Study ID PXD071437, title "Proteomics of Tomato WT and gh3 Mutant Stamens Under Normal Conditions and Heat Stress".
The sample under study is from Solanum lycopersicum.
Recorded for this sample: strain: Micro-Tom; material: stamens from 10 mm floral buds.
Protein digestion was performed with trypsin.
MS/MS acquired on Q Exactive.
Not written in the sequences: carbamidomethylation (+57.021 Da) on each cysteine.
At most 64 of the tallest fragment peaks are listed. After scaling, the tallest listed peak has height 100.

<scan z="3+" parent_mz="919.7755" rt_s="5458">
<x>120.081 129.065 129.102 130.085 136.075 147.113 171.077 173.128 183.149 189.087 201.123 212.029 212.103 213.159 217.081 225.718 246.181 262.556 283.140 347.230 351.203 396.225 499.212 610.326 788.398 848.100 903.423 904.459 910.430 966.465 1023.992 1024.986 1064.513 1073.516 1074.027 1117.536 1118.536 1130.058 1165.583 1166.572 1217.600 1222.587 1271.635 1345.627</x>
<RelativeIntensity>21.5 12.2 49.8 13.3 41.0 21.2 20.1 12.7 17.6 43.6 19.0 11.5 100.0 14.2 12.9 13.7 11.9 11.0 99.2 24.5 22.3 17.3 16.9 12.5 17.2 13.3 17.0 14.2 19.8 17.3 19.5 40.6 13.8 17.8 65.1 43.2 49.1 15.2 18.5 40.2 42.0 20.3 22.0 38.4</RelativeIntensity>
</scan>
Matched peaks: 120.081 is immonium F, 129.102 is y1-H2O, 130.085 is y1-NH3, 136.075 is immonium Y, 147.113 is y1, 189.087 is a2, 217.081 is b2, 246.181 is y2, 283.140 is internal-PNA, 347.230 is y3, 396.225 is internal-PNAL, 499.212 is b5, 788.398 is y6, 903.423 is y7, 966.465 is y16++, 1023.992 is y17++, 1064.513 is y18-H2O++, 1073.516 is y18++, 1117.536 is y9, 1118.536 is y9 13C, 1130.058 is y19++, 1165.583 is y20++, 1222.587 is y21++, 1345.627 is y11
Candidates:
1. TDPNALVDITEDKEVDVDFMYTVK, 0.99
Modifications: none | Formula: C121H189N27O44S | Calculated monoisotopic mass: 2756.3102 Da | Intensity explained: 56% | Protein's organism: Solanum lycopersicum | Observed mass: 2756.305 Da | Residues the ladder does not order: T1-D2, I9-K13, E14-V15, D16-V17, F19-Y21